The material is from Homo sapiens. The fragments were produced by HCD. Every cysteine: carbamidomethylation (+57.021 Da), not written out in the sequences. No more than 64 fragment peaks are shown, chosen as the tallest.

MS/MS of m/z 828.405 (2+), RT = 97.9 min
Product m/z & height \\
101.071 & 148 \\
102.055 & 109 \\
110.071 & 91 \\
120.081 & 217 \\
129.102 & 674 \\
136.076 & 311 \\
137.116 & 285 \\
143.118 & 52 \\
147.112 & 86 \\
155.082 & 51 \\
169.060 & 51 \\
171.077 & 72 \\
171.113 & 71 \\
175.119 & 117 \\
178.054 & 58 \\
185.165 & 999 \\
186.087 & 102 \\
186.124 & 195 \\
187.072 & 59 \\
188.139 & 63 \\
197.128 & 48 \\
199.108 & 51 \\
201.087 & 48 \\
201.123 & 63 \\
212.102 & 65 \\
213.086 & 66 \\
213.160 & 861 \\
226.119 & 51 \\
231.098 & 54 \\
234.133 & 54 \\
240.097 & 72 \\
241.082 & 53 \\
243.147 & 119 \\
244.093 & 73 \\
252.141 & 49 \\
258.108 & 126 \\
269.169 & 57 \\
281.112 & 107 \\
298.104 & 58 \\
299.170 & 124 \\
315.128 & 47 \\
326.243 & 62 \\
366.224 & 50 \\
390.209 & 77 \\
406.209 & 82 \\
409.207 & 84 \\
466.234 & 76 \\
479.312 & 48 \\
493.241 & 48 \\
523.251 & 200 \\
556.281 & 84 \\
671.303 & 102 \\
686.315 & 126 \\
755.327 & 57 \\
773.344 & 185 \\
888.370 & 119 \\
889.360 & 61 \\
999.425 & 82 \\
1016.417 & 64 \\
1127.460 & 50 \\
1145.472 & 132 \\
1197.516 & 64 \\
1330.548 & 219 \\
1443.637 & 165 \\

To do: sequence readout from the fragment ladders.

The precursor appears at m/z 828.405 with charge 2+; its neutral mass is 1654.795 Da.

The y-ion series, read from the C-terminus, with a start of 19.018 (water plus a proton):
y2 281.112: +262.094 = a gap that may be D + F, or M + M (this step gives no order)
y3 409.207: +128.095 = K
y4 466.234: +57.027 = G
y5 523.251: +57.017 = G
y6 686.315: +163.064 = Y
y7 773.344: +87.029 = S
y8 888.370: +115.026 = D
y9 1016.417: +128.047 = Q
y10 1145.472: +129.055 = E
y12 1330.548: +185.076 = a gap that may be A + N, or G + Q (this step gives no order)
y13 1443.637: +113.089 = L/I
Remaining mass between the last y ion and MH+: 212.17 = a gap that may be L/I + V (this step gives no order)

The b series is read from the N-terminus and starts from a proton (1.007):
b2 213.160: +212.153 = a gap that may be L/I + V (this step gives no order)
b3 326.243: +113.083 = L/I

Combined: [212.153]L[185.076]EQDSYGGK[262.094]. These steps give only the mass of each gap. Leu and Ile weigh the same, so both are written L.

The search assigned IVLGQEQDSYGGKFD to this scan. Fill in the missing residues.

- IV: calculated 212.152, observed 212.153
- GQ: calculated 185.080, observed 185.076
- FD: calculated 262.095, observed 262.094
The whole peptide comes to 1654.784 Da, against 1654.795 measured.

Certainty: 99%
Interpreted peaks:
101.071	imm(Q)
102.055	imm(E)
120.081	imm(F)
136.076	imm(Y)
143.118	internal LG-CO
171.113	internal LG
185.165	a2
186.087	internal GQ
186.124	internal GK
213.160	b2
240.097	internal QE-H2O
243.147	internal GGK
244.093	internal QD
258.108	internal QE
281.112	y2
299.170	internal LGQ
315.128	internal GQE
326.243	b3
406.209	internal YGGK
409.207	y3
466.234	y4
523.251	y5
686.315	y6
755.327	y7-H2O
773.344	y7
888.370	y8
1016.417	y9
1127.460	y10-H2O
1145.472	y10
1330.548	y12
1443.637	y13